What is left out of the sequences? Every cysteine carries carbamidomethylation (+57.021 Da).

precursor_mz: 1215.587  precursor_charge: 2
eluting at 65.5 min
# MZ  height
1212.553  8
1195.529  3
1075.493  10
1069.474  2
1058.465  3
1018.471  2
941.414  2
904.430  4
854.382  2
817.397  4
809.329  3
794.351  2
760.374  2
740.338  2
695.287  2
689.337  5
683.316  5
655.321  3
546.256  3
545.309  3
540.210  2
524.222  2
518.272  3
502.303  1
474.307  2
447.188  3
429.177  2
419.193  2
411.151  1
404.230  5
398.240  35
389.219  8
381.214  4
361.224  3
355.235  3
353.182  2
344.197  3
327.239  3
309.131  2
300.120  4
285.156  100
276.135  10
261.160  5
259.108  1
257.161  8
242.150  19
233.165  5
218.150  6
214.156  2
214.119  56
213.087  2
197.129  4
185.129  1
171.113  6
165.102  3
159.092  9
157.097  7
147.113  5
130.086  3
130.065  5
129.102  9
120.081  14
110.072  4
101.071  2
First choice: [Carbamyl]-LGALFQPDSFVHGNSGAGNNWAK - 99%
Modified residues: carbamylation on the N-terminus
Formula: C108H156N32O33
Cleavages seen: 16 of 22
Taxon: Homo sapiens
Neutral mass: 2429.159 Da
Residues the ladder does not order: Q6-V11, G18-N19
Peak annotations:
147.113 → y1 +K
218.150 → y2 +A
404.230 → y3 +W
518.272 → y4 +N
689.337 → y6 +GN
760.374 → y7 +A
817.397 → y8 +G
904.430 → y9 +S
1018.471 → y10 +N
1075.493 → y11 +G
1212.553 → y12 +H
157.097 → b1 +[Carbamyl]-L
214.119 → b2 +G
285.156 → b3 +A
398.240 → b4 +L
545.309 → b5 +F
130.086 → y1-NH3
1058.465 → y11-NH3
1195.529 → y12-NH3
129.102 → a1
257.161 → a3
185.129 → internal AL
213.087 → internal PD
233.165 → internal LF-CO
242.150 → internal GAL
261.160 → internal LF
276.135 → internal FQ
300.120 → internal PDS
309.131 → internal HGN
389.219 → internal LFQ
447.188 → internal PDSF
546.256 → internal PDSFV
683.316 → internal PDSFVH
101.071 → imm. Q
110.072 → imm. H
120.081 → imm. F
159.092 → imm. W

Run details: This one is from Homo sapiens. The digest was prepared with trypsin. Fragmented by HCD.